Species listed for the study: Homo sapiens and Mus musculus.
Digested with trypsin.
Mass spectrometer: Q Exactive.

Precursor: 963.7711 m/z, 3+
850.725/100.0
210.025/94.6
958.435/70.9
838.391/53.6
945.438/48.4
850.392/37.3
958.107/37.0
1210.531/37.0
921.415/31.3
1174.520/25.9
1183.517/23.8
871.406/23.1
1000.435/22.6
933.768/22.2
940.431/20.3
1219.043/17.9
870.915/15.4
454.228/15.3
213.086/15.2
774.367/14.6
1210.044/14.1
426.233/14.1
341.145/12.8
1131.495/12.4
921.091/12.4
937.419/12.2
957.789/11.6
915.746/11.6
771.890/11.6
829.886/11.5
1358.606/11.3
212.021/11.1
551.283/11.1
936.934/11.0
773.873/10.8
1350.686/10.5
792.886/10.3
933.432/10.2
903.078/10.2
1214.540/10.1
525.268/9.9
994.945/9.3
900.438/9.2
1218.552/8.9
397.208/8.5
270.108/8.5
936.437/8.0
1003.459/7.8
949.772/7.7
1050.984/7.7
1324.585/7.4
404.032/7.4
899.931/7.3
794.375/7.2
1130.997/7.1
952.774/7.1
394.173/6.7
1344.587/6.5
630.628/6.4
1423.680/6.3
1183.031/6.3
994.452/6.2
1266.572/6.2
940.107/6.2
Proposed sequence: AGPDLASC(+57.02)LDVDEC(+57.02)RERGPALC(+57.02)GSQR
Chance of being right: 90%
Mods: carbamidomethylation on C8, carbamidomethylation on C14 and carbamidomethylation on C22
Theoretical neutral mass: 2888.2964 Da
Error: -1.7 ppm
Intensity explained: 46%
Bonds covered: 8 of 25
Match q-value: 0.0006
Measured neutral mass: 2888.291 Da
Annotation: 270.108 = internal-GPD, 341.145 = b4+, 397.208 = internal-PDLA, 426.233 = a5+, 454.228 = b5+, 525.268 = b6+, 551.283 = y10++, 773.873 = y13++, 774.367 = y7-NH3+, 829.886 = y14-NH3++, 838.391 = y14++, 871.406 = y8-NH3+, 921.091 = y24+++, 936.437 = y16-H2O++, 936.934 = y16-NH3++, 945.438 = y16++, 958.107 = precursor-NH3+++, 958.435 = precursor-NH3+++ 13C, 994.452 = y17-NH3++, 1000.435 = b10+, 1050.984 = y18-NH3++, 1130.997 = y19-NH3++, 1131.495 = y19-NH3++ 13C, 1174.520 = y20-NH3++, 1183.031 = y20++, 1210.044 = y21-NH3++, 1214.540 = b12+, 1218.552 = y21++, 1219.043 = y21++ 13C, 1266.572 = y22-NH3++